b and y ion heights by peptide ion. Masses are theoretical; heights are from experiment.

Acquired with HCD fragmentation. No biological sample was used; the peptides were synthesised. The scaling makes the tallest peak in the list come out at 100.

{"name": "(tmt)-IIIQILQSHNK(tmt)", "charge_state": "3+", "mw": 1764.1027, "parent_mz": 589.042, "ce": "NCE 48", "productMz": [314.192, 343.254, 357.708, 376.276, 456.338, 490.319, 569.422, 627.378, 697.481, 714.410, 810.565, 842.468, 923.649, 955.552], "y": [7, 56, 2, 24, 100, 50, 69, 11, 71, 12, 15, 3, 2, 1], "label": ["y3++", "b1+", "y4++", "y1+", "b2+", "y2+", "b3+", "y3+", "b4+", "y4+", "b5+", "y5+", "b6+", "y6+"]}

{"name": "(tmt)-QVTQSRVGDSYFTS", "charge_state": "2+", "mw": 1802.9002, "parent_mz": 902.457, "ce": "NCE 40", "productMz": [106.050, 207.098, 354.166, 358.229, 457.297, 543.317, 558.345, 600.830, 644.346, 686.403, 725.878, 773.435, 799.412, 849.936, 929.537, 1031.479, 1118.511, 1200.653, 1246.570, 1287.685, 1347.618, 1446.686], "y": [2, 14, 2, 100, 38, 4, 24, 81, 12, 27, 8, 11, 5, 3, 1, 2, 4, 6, 2, 1, 5, 5], "label": ["y1+", "y2+", "y3+", "b1+", "b2+", "b8++", "b3+", "b9++", "b10++", "b4+", "b11++", "b5+", "b12++", "b13++", "b6+", "y9+", "y10+", "b9+", "y11+", "b10+", "y12+", "y13+"]}

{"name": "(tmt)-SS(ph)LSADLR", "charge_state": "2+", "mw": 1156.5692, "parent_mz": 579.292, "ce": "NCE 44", "productMz": [175.119, 288.203, 317.202, 403.230, 561.299, 674.383, 870.381], "y": [30, 100, 7, 1, 1, 2, 1], "label": ["y1+", "y2+", "b1+", "y3+", "y5+", "y6+", "b6+"]}

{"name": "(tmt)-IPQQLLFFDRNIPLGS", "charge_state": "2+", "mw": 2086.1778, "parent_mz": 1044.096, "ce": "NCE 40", "productMz": [276.155, 343.254, 373.208, 440.307, 486.292, 568.366, 696.424, 744.432, 756.436, 801.454, 809.508, 871.463, 922.592, 1018.532, 1069.661, 1165.600, 1278.684, 1331.756, 1391.768, 1519.827, 1647.885, 1744.938], "y": [3, 100, 20, 3, 2, 8, 12, 2, 48, 2, 12, 4, 8, 6, 3, 10, 8, 1, 5, 2, 1, 9], "label": ["y3+", "b1+", "y4+", "b2+", "y5+", "b3+", "b4+", "b10++", "y7+", "b11++", "b5+", "y8+", "b6+", "y9+", "b7+", "y10+", "y11+", "b9+", "y12+", "y13+", "y14+", "y15+"]}

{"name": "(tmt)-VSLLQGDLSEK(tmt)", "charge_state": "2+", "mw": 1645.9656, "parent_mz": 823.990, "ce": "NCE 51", "productMz": [329.239, 376.276, 416.271, 505.318, 529.355, 592.350, 642.439, 705.434, 770.497, 942.546], "y": [71, 16, 100, 5, 27, 5, 6, 3, 2, 3], "label": ["b1+", "y1+", "b2+", "y2+", "b3+", "y3+", "b4+", "y4+", "b5+", "b7+"]}

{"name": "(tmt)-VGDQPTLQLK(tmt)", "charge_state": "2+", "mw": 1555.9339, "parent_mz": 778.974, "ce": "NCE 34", "productMz": [329.239, 376.276, 386.260, 489.360, 501.287, 617.418, 629.346, 730.502, 827.446, 831.550, 928.603, 940.530, 1056.661, 1068.589, 1171.688, 1181.673, 1228.710], "y": [24, 29, 4, 17, 100, 14, 27, 9, 6, 4, 36, 9, 33, 13, 3, 7, 14], "label": ["b1+", "y1+", "b2+", "y2+", "b3+", "y3+", "b4+", "y4+", "b6+", "y5+", "y6+", "b7+", "y7+", "b8+", "y8+", "b9+", "y9+"]}

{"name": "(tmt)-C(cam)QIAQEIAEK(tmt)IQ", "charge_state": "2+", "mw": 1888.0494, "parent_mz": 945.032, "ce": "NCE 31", "productMz": [390.201, 518.259, 617.418, 631.344, 702.381, 746.461, 815.455, 817.498, 830.439, 871.997, 930.582, 959.482, 1059.625, 1072.566, 1143.603, 1187.683, 1258.720, 1272.646, 1371.804, 1499.863], "y": [15, 22, 14, 23, 16, 9, 79, 16, 12, 100, 12, 19, 10, 12, 7, 10, 20, 9, 5, 6], "label": ["b1+", "b2+", "y3+", "b3+", "b4+", "y4+", "b10++", "y5+", "b5+", "b11++", "y6+", "b6+", "y7+", "b7+", "b8+", "y8+", "y9+", "b9+", "y10+", "y11+"]}